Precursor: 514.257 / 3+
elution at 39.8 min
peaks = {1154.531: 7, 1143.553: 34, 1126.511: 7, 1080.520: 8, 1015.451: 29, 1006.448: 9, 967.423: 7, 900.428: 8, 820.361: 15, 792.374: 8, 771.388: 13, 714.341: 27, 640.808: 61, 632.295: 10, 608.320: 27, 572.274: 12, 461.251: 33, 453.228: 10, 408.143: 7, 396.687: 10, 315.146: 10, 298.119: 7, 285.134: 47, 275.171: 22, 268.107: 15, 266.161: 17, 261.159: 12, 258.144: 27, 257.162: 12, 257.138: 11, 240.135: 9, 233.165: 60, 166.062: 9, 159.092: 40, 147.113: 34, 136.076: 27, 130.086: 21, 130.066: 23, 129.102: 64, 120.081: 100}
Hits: {"IFHKDEYFWQK": 0.99}
PTMs: none
Elemental formula: C76H101N17O18
Calculated mass: 1539.7510 Da
Explained intensity: 86%
Backbone bonds with an ion: 10 of 10
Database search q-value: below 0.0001
Protein: Complement component 6, duplicate 2 (LOC127370008, A0A8P4KJ15)
Location: 50-60
Taxon: Dicentrarchus labrax
Measured neutral mass: 1539.749 Da
Stretches of unproven order: none
Peak identities: 147.113 y1 +K, 275.171 y2 +Q, 461.251 y3 +W, 608.320 y4 +F, 771.388 y5 +Y, 900.428 y6 +E, 1015.451 y7 +D, 1143.553 y8 +K, 572.274 y8(2+), 640.808 y9(2+) +H, 714.341 y10(2+) +F, 261.159 b2 +IF, 1080.520 b8, 129.102 y1-H2O, 130.086 y1-NH3, 257.162 y2-H2O, 258.144 y2-NH3, 1126.511 y8-NH3, 632.295 y9-NH3(2+), 233.165 a2, 257.138 internal-FH-CO, 266.161 internal-HK, 285.134 internal-FH, 315.146 internal-WQ, 408.143 internal-DEY, 120.081 immonium F, 136.076 immonium Y, 159.092 immonium W

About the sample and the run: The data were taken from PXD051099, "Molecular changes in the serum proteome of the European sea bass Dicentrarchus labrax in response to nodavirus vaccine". Sample source (organism): Dicentrarchus labrax. Experimental condition: material: blood serum. Protease used: trypsin. Instrument of acquisition: Orbitrap Exploris 480.